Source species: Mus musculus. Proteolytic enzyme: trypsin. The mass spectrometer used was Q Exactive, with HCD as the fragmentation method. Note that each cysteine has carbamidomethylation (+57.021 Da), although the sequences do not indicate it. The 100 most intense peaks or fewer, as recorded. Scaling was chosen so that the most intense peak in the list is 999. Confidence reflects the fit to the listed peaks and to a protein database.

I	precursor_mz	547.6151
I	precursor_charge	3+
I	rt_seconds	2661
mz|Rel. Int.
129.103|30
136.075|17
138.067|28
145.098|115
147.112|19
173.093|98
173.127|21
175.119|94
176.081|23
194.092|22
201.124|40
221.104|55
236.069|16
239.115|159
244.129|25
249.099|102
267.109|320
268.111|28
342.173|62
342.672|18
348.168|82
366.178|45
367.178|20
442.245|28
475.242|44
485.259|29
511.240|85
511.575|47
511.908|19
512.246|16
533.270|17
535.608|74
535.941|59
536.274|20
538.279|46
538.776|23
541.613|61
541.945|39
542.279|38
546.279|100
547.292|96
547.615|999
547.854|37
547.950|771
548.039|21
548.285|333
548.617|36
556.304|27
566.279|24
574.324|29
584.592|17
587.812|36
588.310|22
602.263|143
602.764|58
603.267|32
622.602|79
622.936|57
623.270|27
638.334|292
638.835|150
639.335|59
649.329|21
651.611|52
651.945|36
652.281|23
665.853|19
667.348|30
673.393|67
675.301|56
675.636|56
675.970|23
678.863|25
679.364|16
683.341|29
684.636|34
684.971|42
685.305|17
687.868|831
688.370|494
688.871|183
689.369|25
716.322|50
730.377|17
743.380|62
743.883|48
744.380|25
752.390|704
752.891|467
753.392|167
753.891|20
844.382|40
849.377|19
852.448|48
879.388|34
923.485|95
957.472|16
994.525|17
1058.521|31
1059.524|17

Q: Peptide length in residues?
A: Residue count: 14.

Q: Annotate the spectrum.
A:
y1 +R: 175.119
y9++: 538.279
y10++ +V: 587.812
y11++ +T: 638.334
y12++ +V: 687.868
y13++ +E: 752.390
b2 +HE: 267.109
b3 +V: 366.178
b6 +TVT: 667.348
y4-NH3: 485.259
y6-NH3: 716.322
y7-NH3: 844.382
y8-NH3: 957.472
y9-NH3: 1058.521
y12-H2O++: 678.863
y13-H2O++: 743.380
b2-H2O: 249.099
b3-H2O: 348.168
b6-H2O: 649.329
a2: 239.115
p-H2O+++: 541.613
p+++: 547.615
VT-CO internal: 173.127
VT internal: 201.124
b2 iso1: 268.111
b3 iso1: 367.178
y9++ iso1: 538.776
p-H2O+++ iso1: 541.945
p-H2O+++ iso2: 542.279
p+++ iso1: 547.950
p+++ iso2: 548.285
p+++ iso3: 548.617
y10++ iso1: 588.310
y11++ iso1: 638.835
y11++ iso2: 639.335
y12-H2O++ iso1: 679.364
y12++ iso1: 688.370
y12++ iso2: 688.871
y12++ iso3: 689.369
y13-H2O++ iso1: 743.883
y13-H2O++ iso2: 744.380
y13++ iso1: 752.891
y13++ iso2: 753.392
y13++ iso3: 753.891
y9-NH3 iso1: 1059.524

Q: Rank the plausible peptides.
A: HEVTVTLQCAGNRR, 99%

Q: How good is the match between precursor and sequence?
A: The mass error is +1.3 ppm, as the calculated m/z is 547.6144.

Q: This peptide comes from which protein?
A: Sulfite oxidase, mitochondrial (Suox, Q8R086), residues 257 to 270.

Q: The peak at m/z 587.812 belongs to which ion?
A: Peak m/z 587.812 -> y10++: the last 10 residues (VTLQCAGNRR), charge 2+.